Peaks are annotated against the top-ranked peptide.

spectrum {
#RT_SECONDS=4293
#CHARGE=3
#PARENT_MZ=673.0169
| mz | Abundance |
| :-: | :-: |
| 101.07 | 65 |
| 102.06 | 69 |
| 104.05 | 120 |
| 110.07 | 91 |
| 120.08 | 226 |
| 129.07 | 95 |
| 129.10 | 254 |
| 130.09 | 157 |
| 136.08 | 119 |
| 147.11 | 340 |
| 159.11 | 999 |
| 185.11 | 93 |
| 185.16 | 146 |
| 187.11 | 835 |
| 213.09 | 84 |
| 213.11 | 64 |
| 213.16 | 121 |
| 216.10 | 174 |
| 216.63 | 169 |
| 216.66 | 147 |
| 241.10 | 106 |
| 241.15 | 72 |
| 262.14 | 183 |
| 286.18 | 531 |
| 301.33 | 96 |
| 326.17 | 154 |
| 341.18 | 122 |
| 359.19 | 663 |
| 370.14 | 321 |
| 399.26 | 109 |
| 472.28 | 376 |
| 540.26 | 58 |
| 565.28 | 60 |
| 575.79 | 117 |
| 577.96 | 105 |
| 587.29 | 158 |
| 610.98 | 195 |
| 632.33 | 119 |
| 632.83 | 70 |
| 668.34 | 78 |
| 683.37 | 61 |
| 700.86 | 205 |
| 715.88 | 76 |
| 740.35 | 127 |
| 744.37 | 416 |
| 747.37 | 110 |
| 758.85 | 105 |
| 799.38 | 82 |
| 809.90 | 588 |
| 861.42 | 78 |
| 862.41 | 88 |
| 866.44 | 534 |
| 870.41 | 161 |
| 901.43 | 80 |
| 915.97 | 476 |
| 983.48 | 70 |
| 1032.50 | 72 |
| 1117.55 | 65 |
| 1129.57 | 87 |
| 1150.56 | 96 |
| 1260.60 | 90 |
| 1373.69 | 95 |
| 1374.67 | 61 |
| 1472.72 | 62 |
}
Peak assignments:
- a2, 159.11
- b2, 187.11
- y3, 359.19
- y15^2+, 809.90
- y16^2+, 866.44
- b3, 286.18
- y17^2+, 915.97
- y14^2+, 744.37
- y1, 147.11
- y1-H2O, 129.10
- y13^2+, 700.86
- y17^3+, 610.98
- y2, 262.14
- y5, 587.29
- y1-NH3, 130.09
- internal-VL-CO, 185.16
- y3-H2O, 341.18
- internal-VL, 213.16
- immonium M, 104.05
- y12^2+, 632.33
- y11^2+, 575.79
- b4, 399.26
- y16^3+, 577.96
- y11, 1150.56
- immonium H, 110.07
- internal-PD, 213.09
- y6-H2O, 668.34
- b14^2+, 715.88
Proposed peptide: SVVLMSHLGRPD[Dehydrated]GVPMPDK
Posterior probability: 80%
Next best: none
Neutral mass: 2016.029 Da

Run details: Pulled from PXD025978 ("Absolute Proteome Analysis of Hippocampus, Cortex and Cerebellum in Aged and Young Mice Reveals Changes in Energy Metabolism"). Species: Mus musculus. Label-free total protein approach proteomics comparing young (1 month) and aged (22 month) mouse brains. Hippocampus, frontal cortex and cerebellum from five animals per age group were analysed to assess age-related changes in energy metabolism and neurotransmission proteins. Conditions of this sample: strain: C57BL/10J; extract: SDS lysate, MED FASP LysC and trypsin digest. Proteolysis was carried out with trypsin. Instrument: Q Exactive HF; fragmentation: HCD.